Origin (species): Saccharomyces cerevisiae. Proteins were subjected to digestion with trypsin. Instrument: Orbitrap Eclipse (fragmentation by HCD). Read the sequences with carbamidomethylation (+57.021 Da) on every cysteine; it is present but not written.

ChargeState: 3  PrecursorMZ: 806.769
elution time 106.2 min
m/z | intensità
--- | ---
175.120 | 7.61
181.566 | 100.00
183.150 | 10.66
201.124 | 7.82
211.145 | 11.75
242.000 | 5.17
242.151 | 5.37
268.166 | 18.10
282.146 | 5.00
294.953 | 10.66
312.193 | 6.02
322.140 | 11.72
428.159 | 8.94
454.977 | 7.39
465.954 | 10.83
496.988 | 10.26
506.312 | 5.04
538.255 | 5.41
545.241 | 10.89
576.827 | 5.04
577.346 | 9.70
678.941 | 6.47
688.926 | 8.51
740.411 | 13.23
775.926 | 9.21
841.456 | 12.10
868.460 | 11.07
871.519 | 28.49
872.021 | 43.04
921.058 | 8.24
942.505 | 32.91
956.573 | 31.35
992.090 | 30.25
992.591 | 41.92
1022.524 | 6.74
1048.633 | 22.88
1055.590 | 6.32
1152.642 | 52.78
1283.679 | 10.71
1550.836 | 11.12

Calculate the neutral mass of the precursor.
2417.285 Da, where the mass equals 3 times (m/z − 1.00728).

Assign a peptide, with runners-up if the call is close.
#1 AAGMDVPIIPGIMPITTYAAFLR (99%)

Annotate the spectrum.
175.120  y1
268.166  IPG internal
312.193  PIT internal
428.159  b5-18
506.312  y4
545.241  b6
576.827  y10(2+)
577.346  y5
740.411  y6
775.926  y14(2+)
841.456  y7
868.460  b9
942.505  y8
1022.524  b11
1055.590  y9
1152.642  y10
1283.679  y11
1550.836  y14

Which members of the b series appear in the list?
b6, b9 and b11.